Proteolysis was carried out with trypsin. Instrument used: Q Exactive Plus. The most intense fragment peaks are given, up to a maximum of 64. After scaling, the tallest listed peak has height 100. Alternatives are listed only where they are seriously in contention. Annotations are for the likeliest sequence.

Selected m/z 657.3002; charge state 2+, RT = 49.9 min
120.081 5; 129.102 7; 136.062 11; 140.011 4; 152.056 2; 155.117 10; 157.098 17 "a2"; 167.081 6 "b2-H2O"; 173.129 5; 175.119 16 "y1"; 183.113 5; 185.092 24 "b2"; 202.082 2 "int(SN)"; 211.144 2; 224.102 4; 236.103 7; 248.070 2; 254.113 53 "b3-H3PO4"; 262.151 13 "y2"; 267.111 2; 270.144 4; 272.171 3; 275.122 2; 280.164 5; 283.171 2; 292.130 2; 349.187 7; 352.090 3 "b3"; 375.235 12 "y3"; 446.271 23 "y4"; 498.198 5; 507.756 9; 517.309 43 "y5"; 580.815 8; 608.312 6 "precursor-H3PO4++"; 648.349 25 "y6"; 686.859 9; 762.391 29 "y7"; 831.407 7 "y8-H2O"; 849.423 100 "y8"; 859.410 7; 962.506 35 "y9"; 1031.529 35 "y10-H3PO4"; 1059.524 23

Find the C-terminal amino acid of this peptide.
Residue: arginine (R).

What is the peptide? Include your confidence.
SPS(+79.97)ISNMAALSR, 0.95

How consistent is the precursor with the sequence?
Using the theoretical m/z of 657.2996, one obtains an error of +0.9 ppm.

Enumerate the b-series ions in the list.
b2 and b3.

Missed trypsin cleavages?
No missed sites.